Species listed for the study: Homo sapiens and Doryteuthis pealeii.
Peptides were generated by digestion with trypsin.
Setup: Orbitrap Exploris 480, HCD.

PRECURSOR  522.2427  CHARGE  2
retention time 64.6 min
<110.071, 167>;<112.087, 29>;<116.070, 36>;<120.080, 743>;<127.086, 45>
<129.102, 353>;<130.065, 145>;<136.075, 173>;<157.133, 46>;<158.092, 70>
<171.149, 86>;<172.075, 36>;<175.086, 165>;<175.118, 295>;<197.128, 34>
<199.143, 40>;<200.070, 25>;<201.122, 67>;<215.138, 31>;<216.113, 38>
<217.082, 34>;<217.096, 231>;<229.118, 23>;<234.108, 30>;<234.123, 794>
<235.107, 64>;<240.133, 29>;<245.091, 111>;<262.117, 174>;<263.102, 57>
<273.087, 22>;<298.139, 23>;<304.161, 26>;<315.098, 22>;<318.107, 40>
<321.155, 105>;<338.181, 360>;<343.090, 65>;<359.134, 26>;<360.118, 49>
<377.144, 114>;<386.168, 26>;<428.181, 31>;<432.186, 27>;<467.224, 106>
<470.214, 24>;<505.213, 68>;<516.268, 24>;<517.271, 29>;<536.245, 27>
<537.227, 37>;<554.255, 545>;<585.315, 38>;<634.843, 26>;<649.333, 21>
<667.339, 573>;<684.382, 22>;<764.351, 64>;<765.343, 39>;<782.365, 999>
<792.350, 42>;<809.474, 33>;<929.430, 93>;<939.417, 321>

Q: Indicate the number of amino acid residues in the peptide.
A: 8 residues in total.

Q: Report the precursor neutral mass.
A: Neutral mass: 1042.471 Da; formula: (m/z − 1.00728) × 2.

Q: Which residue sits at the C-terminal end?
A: Arginine, written R.

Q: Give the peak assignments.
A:
mz,ion
175.118,y1 +R
338.181,y2 +Y
467.224,y3 +E
554.255,y4 +S
667.339,y5 +L
782.365,y6 +D
929.430,y7 +F
262.117,b2 +NF
377.144,b3 +D
158.092,y1-NH3
321.155,y2-NH3
536.245,y4-H2O
537.227,y4-NH3
649.333,y5-H2O
764.351,y6-H2O
765.343,y6-NH3
245.091,b2-NH3
359.134,b3-H2O
360.118,b3-NH3
234.123,a2
201.122,int LS
217.082,int SE
229.118,int DL
235.107,int FD-CO
263.102,int FD
112.087,imm. R-NH3
120.080,imm. F
136.075,imm. Y

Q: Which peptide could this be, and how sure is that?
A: NFDLSEYR
Estimated confidence: very high

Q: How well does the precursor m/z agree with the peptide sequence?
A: Theoretical m/z 522.2433; mass error -1.1 ppm.

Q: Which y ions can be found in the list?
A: y1, y2, y3, y4, y5, y6 and y7.

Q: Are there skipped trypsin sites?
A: No missed cleavages.

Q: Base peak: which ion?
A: The ion y6 accounts for m/z 782.365: the last 6 residues (DLSEYR), charge 1+.